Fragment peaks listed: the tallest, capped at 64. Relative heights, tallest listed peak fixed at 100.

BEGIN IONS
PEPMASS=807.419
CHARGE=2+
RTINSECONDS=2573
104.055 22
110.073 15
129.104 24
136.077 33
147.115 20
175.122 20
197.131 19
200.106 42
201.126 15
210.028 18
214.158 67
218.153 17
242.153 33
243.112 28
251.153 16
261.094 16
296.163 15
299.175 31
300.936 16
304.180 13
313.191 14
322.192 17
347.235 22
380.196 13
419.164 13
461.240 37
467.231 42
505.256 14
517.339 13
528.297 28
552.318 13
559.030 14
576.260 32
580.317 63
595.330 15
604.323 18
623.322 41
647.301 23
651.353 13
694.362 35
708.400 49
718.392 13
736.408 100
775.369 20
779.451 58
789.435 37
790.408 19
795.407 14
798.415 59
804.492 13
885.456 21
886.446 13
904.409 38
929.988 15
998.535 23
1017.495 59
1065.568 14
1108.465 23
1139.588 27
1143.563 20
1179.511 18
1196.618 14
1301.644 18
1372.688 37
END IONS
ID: QIAGNILEQAN(+0.98)NEAK - confident
Molecular formula: C67H112N20O26; Calculated monoisotopic mass: 1612.8057 Da; Intensity explained: 37%; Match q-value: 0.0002; Protein match: Ribonuclease Y (rny, A0AB35FX95); Position in protein: 36-50; Organism: Leuconostoc gelidum; Order taken from the database: Q1-I2, G4-I6, A10-N11, N12-E13
Peak annotations:
m/z 214.16: a2
m/z 580.32: b6-NH3
m/z 1017.50: y9
m/z 798.42: parent-H2O^2
m/z 467.23: b5-NH3
m/z 904.41: y8
m/z 1372.69: y13
m/z 461.24: y4
m/z 242.15: b2
m/z 243.11: AGN internal
m/z 129.10: y1-H2O
m/z 647.30: y6
m/z 147.12: y1
m/z 775.37: y7
m/z 1301.64: y12
m/z 218.15: y2
m/z 296.16: b3-NH3
m/z 201.13: y2-NH3
m/z 313.19: b3

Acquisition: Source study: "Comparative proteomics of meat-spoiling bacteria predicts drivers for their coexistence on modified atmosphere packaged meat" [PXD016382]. Digestion of the proteins employed trypsin. Setup: Q Exactive HF-X, HCD.